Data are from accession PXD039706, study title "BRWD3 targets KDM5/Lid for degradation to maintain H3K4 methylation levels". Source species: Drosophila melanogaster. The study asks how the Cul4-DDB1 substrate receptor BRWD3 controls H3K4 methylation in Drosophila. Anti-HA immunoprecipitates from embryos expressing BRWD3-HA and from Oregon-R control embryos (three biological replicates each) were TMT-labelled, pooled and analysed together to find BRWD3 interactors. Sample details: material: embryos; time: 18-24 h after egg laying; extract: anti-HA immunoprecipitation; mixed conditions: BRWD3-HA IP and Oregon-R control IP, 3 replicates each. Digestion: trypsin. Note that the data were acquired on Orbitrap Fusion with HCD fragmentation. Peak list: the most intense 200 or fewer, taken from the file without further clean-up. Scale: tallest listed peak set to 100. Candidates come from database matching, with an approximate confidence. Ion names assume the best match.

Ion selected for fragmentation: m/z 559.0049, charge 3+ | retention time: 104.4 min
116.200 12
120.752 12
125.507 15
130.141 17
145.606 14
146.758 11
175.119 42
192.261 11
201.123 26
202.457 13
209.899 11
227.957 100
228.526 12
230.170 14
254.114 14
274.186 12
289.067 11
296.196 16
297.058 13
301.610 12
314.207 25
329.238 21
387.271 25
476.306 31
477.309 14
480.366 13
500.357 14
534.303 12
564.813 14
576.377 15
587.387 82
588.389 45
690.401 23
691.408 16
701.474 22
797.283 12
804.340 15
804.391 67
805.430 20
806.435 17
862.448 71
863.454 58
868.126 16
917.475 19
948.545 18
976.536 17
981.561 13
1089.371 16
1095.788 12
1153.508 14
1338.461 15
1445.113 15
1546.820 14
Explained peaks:
| m/z | ion |
|---|---|
| 587.387 | y5 |
| 862.448 | b6 |
| 863.454 | b6 M+1 |
| 588.389 | y5 M+1 |
| 175.119 | y1 |
| 476.306 | b2 |
| 387.271 | y3 |
| 314.207 | int. LIS |
| 690.401 | b4 |
| 329.238 | b1 |
| 805.430 | b5 |
| 130.141 | tag reporter |
| 806.435 | b5 M+1 |
| 691.408 | b4 M+1 |
| 296.196 | int. LIS-H2O |
| 230.170 | intact tag |
| 477.309 | b2 M+1 |
| 500.357 | y4 |
| 274.186 | y2 |
Rank 1: (tmt)-VFVDDGLISLIVR
Assignment confidence: 99%
Monoisotopic mass: 1673.9919 Da
Precursor error: +0.6 ppm
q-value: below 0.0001
Taxon: Drosophila melanogaster
Neutral mass: 1673.993 Da
Order not fixed by the main ion series: V3-D4